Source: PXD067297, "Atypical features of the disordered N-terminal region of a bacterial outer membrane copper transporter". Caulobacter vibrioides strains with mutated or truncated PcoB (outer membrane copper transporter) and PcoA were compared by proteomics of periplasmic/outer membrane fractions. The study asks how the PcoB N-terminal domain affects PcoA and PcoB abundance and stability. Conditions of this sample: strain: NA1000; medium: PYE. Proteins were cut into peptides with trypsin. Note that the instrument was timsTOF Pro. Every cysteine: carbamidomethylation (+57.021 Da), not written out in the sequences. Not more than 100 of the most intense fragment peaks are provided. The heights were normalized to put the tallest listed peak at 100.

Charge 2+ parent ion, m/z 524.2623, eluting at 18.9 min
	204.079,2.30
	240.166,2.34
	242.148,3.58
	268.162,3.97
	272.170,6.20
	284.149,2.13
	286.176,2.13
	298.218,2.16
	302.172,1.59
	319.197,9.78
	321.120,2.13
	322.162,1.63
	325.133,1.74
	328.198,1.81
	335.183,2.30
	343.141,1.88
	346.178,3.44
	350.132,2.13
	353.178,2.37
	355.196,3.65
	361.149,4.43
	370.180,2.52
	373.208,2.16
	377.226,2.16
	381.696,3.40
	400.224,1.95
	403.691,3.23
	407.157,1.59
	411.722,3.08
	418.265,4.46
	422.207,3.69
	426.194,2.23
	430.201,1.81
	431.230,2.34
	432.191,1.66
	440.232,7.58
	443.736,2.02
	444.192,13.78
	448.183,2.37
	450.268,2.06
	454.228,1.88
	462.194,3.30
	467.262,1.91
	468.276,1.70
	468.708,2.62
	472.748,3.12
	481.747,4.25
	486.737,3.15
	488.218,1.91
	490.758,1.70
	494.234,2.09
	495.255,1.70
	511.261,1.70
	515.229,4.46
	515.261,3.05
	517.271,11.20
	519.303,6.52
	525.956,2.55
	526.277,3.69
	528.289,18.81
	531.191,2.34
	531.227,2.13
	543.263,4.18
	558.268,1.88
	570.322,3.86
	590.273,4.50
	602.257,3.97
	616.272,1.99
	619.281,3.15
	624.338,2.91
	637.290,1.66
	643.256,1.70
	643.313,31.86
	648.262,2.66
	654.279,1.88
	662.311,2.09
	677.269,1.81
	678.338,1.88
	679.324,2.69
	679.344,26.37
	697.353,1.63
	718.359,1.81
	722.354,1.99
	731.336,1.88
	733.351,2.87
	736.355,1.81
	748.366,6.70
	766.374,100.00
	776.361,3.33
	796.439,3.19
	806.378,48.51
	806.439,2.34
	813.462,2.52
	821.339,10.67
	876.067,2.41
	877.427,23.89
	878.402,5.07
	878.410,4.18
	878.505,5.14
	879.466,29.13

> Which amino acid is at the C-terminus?
Arginine, R.

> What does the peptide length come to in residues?
A total of 9 residues.

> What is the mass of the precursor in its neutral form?
Mass (neutral) 1046.510 Da, computed as (m/z − 1.00728) × 2.

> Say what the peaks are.
272.17 (y(2)), 400.22 (y(3)), 528.29 (y(4)), 643.31 (y(5)), 322.16 (y(5)^2), 806.38 (y(6)), 403.69 (y(6)^2), 877.43 (y(7)), 242.15 (b(3)), 776.36 (b(7)), 511.26 (y(4)-17), 430.20 (y(7)-18^2), 515.26 (parent-18^2), 350.13 (int. AYD), 407.16 (int. YDQ)

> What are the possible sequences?
GLAYDQQPR
Confidence: very strong

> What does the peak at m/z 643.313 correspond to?
The peak at m/z 643.313 is y(5): the last 5 residues (DQQPR), charge 1+.

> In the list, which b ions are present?
b3 and b7.

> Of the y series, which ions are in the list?
y2, y3, y4, y5, y6 and y7.